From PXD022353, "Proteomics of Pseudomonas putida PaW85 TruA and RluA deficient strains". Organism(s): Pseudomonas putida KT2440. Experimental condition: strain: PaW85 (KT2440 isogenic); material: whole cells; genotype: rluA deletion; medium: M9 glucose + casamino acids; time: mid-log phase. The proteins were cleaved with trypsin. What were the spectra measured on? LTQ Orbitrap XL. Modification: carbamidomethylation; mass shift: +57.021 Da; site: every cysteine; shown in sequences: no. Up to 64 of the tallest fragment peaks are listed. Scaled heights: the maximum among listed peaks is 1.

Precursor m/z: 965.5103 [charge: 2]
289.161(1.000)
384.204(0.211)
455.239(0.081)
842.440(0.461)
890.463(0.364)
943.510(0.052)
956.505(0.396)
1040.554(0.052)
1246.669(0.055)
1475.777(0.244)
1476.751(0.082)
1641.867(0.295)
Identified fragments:
- y3, 289.161
- b3, 384.204
- b4, 455.239
- y17++, 842.440
- y9, 890.463
- precursor-H2O++, 956.505
- b10, 1040.554
- y12, 1246.669
- y15, 1475.777
- b16, 1641.867
ID: VFHAGTALKDGKVTTN[+0.9840]GGR (probable)
PTMs: deamidation on N16 | Elemental formula: C83H136N26O27 | Precursor error: -0.4 ppm | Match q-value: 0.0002 | Source protein: Phosphoribosylamine--glycine ligase (purD, Q88DK2) | Location: 363-381 | Taxon: Pseudomonas putida | Measured neutral mass: 1929.006 Da